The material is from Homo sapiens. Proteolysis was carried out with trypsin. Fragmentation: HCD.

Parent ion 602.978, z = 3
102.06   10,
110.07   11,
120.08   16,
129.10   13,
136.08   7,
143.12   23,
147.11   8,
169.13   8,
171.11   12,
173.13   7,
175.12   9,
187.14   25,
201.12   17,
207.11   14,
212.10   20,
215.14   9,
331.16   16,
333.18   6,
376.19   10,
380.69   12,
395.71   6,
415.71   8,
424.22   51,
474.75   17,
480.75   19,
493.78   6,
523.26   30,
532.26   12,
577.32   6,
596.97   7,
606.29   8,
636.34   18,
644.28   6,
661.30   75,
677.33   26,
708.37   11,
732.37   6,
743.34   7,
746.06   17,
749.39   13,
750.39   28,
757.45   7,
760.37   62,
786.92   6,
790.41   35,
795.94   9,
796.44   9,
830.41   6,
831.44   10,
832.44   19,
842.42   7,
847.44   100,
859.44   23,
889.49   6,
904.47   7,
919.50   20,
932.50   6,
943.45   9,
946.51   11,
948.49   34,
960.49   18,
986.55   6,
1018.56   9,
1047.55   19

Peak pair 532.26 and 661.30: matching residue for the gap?
The distance between the peaks is 129.04, which fits the residue mass of glutamate (E), 129.04.

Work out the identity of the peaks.
y1 +R	175.12
y3 +NS	376.19
y4 +F	523.26
y5 +I	636.34
y6 +N	750.39
y7 +P	847.44
y7(2+)	424.22
y8 +T	948.49
y8(2+)	474.75
y9 +V	1047.55
b4	532.26
b5 +E	661.30
b5(2+)	331.16
b6 +V	760.37
b6(2+)	380.69
b7 +V	859.44
b8 +T	960.49
b8(2+)	480.75
y6-H2O	732.37
y7-NH3	830.41
y7-NH3(2+)	415.71
b5-NH3	644.28
b6-NH3	743.34
b7-NH3	842.42
b8-NH3	943.45
a7	831.44
precursor-H2O(3+)	596.97
internal-VT-CO	173.13
internal-VT	201.12
internal-PN	212.10
immonium E	102.06
immonium F	120.08

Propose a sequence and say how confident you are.
[Carbamyl]-RGFQEVVTPNIFNSR - 0.99

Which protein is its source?
Threonine--tRNA ligase 1, cytoplasmic (TARS1, P26639), residues 367 to 381.

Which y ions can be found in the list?
y1, y3, y4, y5, y6, y7, y8 and y9.

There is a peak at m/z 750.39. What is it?
m/z 750.39 is due to y6, that is, the last 6 residues (NIFNSR), charge 1+.